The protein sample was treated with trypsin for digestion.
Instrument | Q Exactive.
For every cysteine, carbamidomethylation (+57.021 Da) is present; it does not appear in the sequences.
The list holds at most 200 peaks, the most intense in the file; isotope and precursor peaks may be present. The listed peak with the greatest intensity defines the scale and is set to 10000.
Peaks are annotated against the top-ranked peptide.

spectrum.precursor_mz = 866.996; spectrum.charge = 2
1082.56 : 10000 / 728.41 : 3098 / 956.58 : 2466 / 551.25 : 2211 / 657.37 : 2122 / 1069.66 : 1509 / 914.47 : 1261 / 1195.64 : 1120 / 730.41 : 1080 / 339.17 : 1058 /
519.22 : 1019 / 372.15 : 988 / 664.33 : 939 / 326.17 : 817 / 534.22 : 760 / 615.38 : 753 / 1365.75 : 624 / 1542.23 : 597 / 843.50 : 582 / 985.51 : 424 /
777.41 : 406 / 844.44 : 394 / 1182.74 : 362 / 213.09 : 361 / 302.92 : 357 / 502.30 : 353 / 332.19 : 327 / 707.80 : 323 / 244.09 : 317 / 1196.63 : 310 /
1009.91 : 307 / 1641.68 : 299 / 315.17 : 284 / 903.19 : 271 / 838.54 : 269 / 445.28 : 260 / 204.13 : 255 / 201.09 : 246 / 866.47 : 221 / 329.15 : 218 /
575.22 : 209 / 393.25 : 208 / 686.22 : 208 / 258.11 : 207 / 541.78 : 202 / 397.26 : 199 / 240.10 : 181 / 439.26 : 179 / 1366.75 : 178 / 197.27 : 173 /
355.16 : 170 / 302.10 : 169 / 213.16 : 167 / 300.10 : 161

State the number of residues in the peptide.
It has 16 residues.

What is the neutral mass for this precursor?
From (m/z − 1.00728) × 2 we get 1731.977 Da.

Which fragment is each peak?
204.13: y(2) +GK | 332.19: y(3) +Q | 445.28: y(4) +I | 502.30: y(5) +G | 615.38: y(6) +I | 730.41: y(7) +D | 843.50: y(8) +L | 956.58: y(9) +L | 1069.66: y(10) +I | 1182.74: y(11) +L | 339.17: b(3) +(pyro)-QLN | 551.25: b(5) +PD | 664.33: b(6) +L | 777.41: b(7) +I | 315.17: y(3)-NH3 | 534.22: b(5)-NH3 | 326.17: PDL internal | 439.26: PDLI internal

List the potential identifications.
(pyro)-QLNPDLILLDIGIQGK, 99%

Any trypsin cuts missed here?
No site was missed.

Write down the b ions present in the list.
b3, b5, b6 and b7.